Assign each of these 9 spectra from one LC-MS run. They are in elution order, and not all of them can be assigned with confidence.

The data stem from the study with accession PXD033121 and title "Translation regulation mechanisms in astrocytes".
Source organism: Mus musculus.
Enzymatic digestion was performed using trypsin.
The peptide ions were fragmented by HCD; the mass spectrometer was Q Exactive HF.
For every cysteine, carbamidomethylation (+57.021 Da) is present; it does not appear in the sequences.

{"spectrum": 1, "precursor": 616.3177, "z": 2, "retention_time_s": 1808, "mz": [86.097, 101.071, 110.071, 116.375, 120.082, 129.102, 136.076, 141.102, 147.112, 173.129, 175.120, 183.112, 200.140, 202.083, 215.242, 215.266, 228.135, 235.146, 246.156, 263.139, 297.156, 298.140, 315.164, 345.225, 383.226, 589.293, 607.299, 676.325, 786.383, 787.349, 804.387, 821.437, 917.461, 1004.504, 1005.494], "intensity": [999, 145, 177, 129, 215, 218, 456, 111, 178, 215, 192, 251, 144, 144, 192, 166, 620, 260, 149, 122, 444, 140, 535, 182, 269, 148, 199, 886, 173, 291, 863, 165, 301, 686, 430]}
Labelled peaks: L/I immonium 86.10 | y6 676.33 | y7 804.39 | b3 315.16 | b3-H2O 297.16 | y8 917.46 | y7-NH3 787.35 | y1-H2O 129.10 | y1 147.11 | y7-H2O 786.38 | a1 101.07 | b3-NH3 298.14
Call: QSVIQQSAQDK [85%]; something unlisted [15%]
Calculated monoisotopic mass: 1230.6204 Da | Bond coverage: 4 of 10

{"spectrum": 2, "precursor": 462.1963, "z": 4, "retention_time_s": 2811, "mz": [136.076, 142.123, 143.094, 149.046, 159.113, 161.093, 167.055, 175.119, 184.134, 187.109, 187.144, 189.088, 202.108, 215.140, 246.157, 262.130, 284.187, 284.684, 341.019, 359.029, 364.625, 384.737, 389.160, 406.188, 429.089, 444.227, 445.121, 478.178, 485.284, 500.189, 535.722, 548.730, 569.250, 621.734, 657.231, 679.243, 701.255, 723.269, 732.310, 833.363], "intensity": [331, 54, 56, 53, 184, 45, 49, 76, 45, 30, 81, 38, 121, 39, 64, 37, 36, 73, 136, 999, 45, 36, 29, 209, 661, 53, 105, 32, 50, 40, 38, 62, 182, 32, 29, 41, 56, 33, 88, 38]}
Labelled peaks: Y immonium 136.08 | y3 406.19 | y4 569.25 | y5 732.31 | a2 187.14 | y1 175.12 | y2 246.16 | b2 215.14 | y6 833.36 | y12²⁺ 723.27 | y3-NH3 389.16
Call: ITSVDTADTATYYCAR, carrying a calcium ion in place of two protons (+37.947 Da) at an undetermined site [90%]
From protein: Immunoglobulin heavy variable V8-12 (Ighv8-12, A0A0G2JDE1) | Position in protein: 103-118

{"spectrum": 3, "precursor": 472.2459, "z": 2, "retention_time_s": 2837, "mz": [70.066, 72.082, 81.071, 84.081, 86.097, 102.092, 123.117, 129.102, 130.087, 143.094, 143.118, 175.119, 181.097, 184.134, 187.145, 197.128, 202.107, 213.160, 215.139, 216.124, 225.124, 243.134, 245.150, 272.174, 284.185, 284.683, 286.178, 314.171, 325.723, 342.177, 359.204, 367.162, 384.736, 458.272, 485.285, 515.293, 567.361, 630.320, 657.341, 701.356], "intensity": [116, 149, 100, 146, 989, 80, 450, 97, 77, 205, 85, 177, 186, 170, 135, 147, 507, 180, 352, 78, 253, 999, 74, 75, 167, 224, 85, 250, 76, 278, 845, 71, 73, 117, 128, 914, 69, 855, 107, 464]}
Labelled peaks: b2 243.13 | L/I immonium 86.10 | y5 515.29 | y6 630.32 | y3 359.20 | y7 701.36 | a2 215.14 | y3-NH3 342.18 | b2-H2O 225.12 | b3 314.17 | y1 175.12 | V immonium 72.08 | VP internal 197.13 | y4 458.27 | P immonium 70.07 | a3 286.18
Call: [Formyl]-TLADGVPSR [80%]; T[Formyl]LADGVPSR [10%]
The peaks do not settle the modification site.

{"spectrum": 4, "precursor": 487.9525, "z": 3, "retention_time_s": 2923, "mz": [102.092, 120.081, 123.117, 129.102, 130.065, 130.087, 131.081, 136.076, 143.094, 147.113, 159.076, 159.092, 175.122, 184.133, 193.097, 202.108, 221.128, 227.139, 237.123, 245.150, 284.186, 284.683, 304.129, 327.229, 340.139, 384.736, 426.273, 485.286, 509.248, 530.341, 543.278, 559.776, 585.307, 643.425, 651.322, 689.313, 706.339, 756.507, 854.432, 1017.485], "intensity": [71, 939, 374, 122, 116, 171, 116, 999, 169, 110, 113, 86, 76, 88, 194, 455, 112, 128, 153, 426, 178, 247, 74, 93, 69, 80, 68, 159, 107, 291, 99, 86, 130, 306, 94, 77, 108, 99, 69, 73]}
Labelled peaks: no assignments
Call: unknown

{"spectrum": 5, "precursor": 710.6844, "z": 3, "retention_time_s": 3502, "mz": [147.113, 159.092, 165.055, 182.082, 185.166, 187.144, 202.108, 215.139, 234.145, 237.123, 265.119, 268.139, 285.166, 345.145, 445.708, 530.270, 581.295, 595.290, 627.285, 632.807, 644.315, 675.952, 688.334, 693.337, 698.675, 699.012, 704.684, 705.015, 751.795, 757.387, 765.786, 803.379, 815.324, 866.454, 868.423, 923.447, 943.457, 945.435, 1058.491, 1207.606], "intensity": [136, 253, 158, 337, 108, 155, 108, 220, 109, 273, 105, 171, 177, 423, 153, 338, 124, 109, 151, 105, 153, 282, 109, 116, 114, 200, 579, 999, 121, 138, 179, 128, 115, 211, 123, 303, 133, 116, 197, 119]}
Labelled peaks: precursor-NH3³⁺ 705.02 | precursor-H2O³⁺ 704.68 | y5 530.27 | y17²⁺ 923.45 | E[Cation:Na]I-CO internal 237.12 | W immonium 159.09 | b8 866.45 | b2 285.17 | b2-NH3 268.14 | y6 644.32 | y8-H2O²⁺ 445.71 | y6-NH3 627.29 | y7 757.39 | y12-H2O²⁺ 688.33 | E[Cation:Na]I internal 265.12 | y11²⁺ 632.81
Call: QRPGQGLEWIGEINPSNGR and a sodium ion in place of a proton (+21.982 Da), position not fixed by the fragments [40%]; something unlisted [60%]

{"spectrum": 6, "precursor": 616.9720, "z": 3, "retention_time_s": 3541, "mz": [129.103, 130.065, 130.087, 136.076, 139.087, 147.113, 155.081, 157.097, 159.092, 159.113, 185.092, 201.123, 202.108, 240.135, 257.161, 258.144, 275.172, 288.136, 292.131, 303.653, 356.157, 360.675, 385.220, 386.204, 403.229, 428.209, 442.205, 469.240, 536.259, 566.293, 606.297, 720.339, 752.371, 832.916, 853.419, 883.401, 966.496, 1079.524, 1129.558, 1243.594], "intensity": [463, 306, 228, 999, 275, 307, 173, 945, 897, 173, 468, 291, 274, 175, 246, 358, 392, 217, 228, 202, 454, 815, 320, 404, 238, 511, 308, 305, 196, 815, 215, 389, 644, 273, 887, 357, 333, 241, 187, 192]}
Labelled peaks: Y immonium 136.08 | a2 157.10 | W immonium 159.09 | y6 853.42 | y4 566.29 | b7²⁺ 360.68 | y5 752.37 | b2 185.09 | y1-H2O 129.10 | b4 356.16 | y3-NH3 386.20 | y2 275.17 | b7 720.34 | y2-NH3 258.14 | b8 883.40 | y7 966.50 | y3-H2O 385.22 | b8²⁺ 442.21 | y1 147.11 | b5 469.24 | y13²⁺ 832.92 | y2-H2O 257.16 | b10-H2O 1079.52 | y3 403.23 | y1-NH3 130.09 | YQ internal 292.13 | TW internal 288.14 | b6 606.30 | b6²⁺ 303.65 | y9 1243.59 | y8 1129.56
Call: [Delta:H(2)C(2)]-ASGNIHNYLTWYQQK [85%]; something unlisted [15%]
Calculated monoisotopic mass: 1847.8955 Da | Bond coverage: 12 of 14 | From protein: LC protein (LC, A0A0C6EL31) | Position in protein: 45-59

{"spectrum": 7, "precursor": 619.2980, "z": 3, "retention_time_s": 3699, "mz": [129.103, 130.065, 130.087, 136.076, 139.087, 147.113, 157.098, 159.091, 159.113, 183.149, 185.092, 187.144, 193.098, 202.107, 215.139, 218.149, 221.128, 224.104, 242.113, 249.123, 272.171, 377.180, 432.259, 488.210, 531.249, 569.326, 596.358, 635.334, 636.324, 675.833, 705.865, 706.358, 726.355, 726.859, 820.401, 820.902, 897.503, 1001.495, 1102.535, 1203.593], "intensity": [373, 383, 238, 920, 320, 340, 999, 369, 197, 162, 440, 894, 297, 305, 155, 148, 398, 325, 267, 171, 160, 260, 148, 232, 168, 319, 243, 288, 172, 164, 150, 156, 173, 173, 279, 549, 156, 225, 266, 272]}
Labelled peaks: a2 157.10 | Y immonium 136.08 | TL-CO internal 187.14 | b2 185.09 | y1-H2O 129.10 | W immonium 159.09 | y1 147.11 | b3-H2O 224.10 | y4 569.33 | b3 242.11 | y1-NH3 130.09 | b5-H2O 488.21 | y11²⁺ 13C 726.86 | y11²⁺ 726.36 | y10²⁺ 675.83 | TL internal 215.14 | y3 432.26
Call: [Delta:H(2)C(2)]-ASGYTLTSYWMHWVK [85%]; something unlisted [15%]
Calculated monoisotopic mass: 1854.8763 Da | Bond coverage: 7 of 14 | From protein: HC protein (HC, A0A0C6E3V3) | Position in protein: 43-57

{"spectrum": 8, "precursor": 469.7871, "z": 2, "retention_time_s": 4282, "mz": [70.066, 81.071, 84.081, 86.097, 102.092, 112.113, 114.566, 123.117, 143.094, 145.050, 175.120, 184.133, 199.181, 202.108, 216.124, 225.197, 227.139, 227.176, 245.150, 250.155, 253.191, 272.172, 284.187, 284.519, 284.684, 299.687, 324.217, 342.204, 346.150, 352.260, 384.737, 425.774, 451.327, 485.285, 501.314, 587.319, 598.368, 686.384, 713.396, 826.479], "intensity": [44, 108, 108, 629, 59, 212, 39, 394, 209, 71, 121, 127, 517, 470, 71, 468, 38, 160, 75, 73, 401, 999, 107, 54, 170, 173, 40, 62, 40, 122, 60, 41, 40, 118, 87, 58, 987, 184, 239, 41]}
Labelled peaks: y2 272.17 | L/I immonium 86.10 | a2 225.20 | b2 253.19 | a1 112.11 | y6 686.38 | b3 352.26 | y1 175.12 | y5 587.32 | P immonium 70.07 | b4 451.33
Call: [Delta:H(2)C(2)]-LLVVTDPR [85%]; something unlisted [15%]
Calculated monoisotopic mass: 937.5597 Da | Bond coverage: 5 of 7 | From protein: Small ribosomal subunit protein uS2 (Rpsa, P14206) | Position in protein: 121-128

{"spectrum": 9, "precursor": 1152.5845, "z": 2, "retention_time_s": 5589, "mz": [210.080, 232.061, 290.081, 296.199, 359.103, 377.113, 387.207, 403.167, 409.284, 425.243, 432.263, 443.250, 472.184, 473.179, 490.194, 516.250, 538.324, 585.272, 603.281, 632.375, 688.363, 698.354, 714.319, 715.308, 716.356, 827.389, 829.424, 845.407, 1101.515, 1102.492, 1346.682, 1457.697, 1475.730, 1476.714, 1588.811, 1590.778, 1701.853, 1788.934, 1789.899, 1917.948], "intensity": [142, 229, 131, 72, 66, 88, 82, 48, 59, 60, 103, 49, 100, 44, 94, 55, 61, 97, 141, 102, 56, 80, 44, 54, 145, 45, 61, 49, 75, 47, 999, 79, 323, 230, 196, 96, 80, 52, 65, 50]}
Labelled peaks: y11 1346.68 | y12 1475.73 | y13 1588.81 | b6 716.36 | b5 603.28 | CE internal 290.08 | b5-H2O 585.27 | CES internal 377.11 | b3 387.21 | b6-H2O 698.35 | y12-H2O 1457.70 | CES-H2O internal 359.10 | b4 516.25 | y15 1788.93 | y16 1917.95 | ESLL internal 443.25 | LCE internal 403.17
Call: LLCESLLEP[Oxidation]GCQLESLWIK [25%]; LLCESLLEPGCQLESLW[Oxidation]IK [10%]; something unlisted [65%]
The peaks do not settle the modification site.